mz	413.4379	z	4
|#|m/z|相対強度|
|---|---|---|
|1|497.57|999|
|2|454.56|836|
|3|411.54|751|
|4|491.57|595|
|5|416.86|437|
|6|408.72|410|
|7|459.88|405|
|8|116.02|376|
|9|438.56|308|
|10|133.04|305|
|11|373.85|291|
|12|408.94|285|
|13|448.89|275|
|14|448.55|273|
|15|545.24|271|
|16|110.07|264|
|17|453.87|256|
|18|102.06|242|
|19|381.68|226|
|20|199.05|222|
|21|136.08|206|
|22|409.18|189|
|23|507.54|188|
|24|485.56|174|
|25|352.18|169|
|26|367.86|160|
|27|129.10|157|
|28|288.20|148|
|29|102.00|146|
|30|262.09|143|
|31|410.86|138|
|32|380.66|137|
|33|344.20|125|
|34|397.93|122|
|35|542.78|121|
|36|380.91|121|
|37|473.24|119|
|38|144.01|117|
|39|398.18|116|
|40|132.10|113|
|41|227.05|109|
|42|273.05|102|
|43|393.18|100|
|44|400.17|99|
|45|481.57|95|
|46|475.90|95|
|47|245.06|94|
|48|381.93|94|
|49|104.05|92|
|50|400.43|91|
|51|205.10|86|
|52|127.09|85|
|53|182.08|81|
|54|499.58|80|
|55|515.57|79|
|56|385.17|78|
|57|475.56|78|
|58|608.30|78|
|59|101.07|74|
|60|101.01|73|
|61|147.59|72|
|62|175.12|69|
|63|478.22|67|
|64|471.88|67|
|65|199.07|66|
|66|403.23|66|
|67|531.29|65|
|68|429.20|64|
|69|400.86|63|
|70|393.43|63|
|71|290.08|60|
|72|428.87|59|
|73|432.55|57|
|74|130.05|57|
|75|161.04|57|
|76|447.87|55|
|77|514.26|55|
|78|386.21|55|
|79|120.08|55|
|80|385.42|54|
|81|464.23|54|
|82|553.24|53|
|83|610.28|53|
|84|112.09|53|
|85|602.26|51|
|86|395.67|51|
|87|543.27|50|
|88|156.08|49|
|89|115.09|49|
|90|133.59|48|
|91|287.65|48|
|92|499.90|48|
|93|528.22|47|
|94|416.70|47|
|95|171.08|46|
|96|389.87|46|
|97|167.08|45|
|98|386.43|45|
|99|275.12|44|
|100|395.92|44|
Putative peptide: C(cam)EEMREERQDRL
Posterior probability: 99%
PTMs: carbamidomethylation on C1; Calculated monoisotopic mass: 1649.7250 Da; Precursor error: -1.5 ppm; Bonds covered: 11 of 11; From protein: Mitofusin-2 (MFN2, O95140); Location: 390-401; Taxon: Homo sapiens; Neutral mass: 1649.722 Da; Order not shown by the fragments: none
Fragment assignments: 132.10 = y1, 288.20 = y2, 403.23 = y3, 531.29 = y4, 344.20 = y5++, 408.72 = y6++, 473.24 = y7++, 367.86 = y8+++, 411.54 = y9+++, 454.56 = y10+++, 497.57 = y11+++, 290.08 = b2, 514.26 = y4-NH3, 542.78 = y8-NH3++, 608.30 = y9-NH3++, 133.04 = a1, 262.09 = a2, 408.94 = precursor-H2O++++, 101.07 = imm Q, 102.06 = imm E, 104.05 = imm M, 112.09 = imm R-NH3

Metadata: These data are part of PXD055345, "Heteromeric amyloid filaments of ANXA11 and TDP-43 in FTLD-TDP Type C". Sample organism: Homo sapiens. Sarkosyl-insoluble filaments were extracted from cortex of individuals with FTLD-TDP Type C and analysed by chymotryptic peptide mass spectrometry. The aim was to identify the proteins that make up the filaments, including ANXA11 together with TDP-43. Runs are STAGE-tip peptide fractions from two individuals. The digestion used chymotrypsin. Note that the data were acquired on Q Exactive Plus with HCD fragmentation.